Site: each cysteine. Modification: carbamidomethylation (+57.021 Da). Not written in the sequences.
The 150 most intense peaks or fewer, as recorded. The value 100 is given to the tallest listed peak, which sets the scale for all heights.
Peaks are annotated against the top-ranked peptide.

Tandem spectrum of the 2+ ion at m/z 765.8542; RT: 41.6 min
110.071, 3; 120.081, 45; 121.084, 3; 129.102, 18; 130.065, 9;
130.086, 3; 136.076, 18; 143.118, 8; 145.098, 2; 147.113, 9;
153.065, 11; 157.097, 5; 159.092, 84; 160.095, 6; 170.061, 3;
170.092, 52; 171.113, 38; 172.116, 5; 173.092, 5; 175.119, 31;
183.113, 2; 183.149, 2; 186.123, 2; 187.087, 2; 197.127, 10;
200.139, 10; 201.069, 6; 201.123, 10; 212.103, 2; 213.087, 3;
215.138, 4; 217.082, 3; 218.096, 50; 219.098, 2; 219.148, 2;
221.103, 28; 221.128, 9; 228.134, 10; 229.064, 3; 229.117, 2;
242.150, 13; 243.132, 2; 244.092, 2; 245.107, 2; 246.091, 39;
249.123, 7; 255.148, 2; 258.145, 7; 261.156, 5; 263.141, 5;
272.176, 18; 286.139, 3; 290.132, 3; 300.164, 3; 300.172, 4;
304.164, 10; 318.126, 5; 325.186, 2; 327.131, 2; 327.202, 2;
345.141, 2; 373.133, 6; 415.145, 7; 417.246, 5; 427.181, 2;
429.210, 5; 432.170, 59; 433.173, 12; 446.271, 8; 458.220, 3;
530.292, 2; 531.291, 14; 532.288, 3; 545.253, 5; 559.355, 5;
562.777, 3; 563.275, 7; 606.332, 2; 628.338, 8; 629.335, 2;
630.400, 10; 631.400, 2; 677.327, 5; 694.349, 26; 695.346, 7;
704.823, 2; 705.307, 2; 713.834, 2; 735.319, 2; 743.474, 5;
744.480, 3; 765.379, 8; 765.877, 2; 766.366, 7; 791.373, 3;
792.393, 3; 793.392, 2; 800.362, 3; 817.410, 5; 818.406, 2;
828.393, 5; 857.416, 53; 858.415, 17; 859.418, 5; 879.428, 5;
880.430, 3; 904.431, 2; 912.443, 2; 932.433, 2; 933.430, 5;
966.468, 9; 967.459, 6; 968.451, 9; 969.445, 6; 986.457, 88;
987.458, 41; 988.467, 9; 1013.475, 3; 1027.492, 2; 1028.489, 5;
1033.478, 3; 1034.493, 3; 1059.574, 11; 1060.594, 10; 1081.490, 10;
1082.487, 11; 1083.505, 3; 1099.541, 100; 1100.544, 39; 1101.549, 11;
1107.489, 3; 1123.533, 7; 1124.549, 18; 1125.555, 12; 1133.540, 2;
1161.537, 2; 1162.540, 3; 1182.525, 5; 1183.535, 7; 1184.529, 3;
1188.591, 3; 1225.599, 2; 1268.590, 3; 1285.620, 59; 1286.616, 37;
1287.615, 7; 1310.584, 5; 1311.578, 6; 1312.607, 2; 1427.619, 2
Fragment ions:
- 175.12: y1 +R
- 304.16: y2 +E
- 417.25: y3 +L
- 531.29: y4 +N
- 694.35: y5 +Y
- 857.42: y6 +Y
- 429.21: y6^2+
- 986.46: y7 +E
- 1099.54: y8 +L
- 1285.62: y9 +W
- 246.09: b2 +NM
- 432.17: b3 +W
- 545.25: b4 +L
- 677.33: y5-NH3
- 968.45: y7-H2O
- 1268.59: y9-NH3
- 229.06: b2-NH3
- 415.15: b3-NH3
- 218.10: a2
- 200.14: internal-NL-CO
- 215.14: internal-LE-CO
- 228.13: internal-NL
- 243.13: internal-LE
- 272.18: internal-WL-CO
- 290.13: internal-MW-CO
- 300.17: internal-WL
- 318.13: internal-MW
- 136.08: immonium Y
- 159.09: immonium W
- 160.10: immonium W isotope
- 219.10: a2 isotope
- 433.17: b3 isotope
- 858.42: y6 isotope
- 859.42: y6 2nd isotope
- 969.45: y7-H2O isotope
- 987.46: y7 isotope
- 988.47: y7 2nd isotope
- 1100.54: y8 isotope
- 1101.55: y8 2nd isotope
- 1286.62: y9 isotope
- 1287.62: y9 2nd isotope
Plausible peptides:
* NMWLEYYNLER, probability 99%
Modified residues: none | Elemental formula: C70H99N17O20S | Calculated monoisotopic mass: 1529.6973 Da | Matched intensity: 58% | Backbone bonds with an ion: 9 of 10 | Protein match: Spliceosome associated factor 3, U4/U6 recycling protein (SART3, Q15020)

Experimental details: Source species: Homo sapiens. Sample conditions: run type: fraction series; strain: Hep3B; material: cells; health: hepatocellular carcinoma; method: Q Exactive, data-dependent LC-MS/MS; fraction: fraction 9. The fragments were produced by HCD.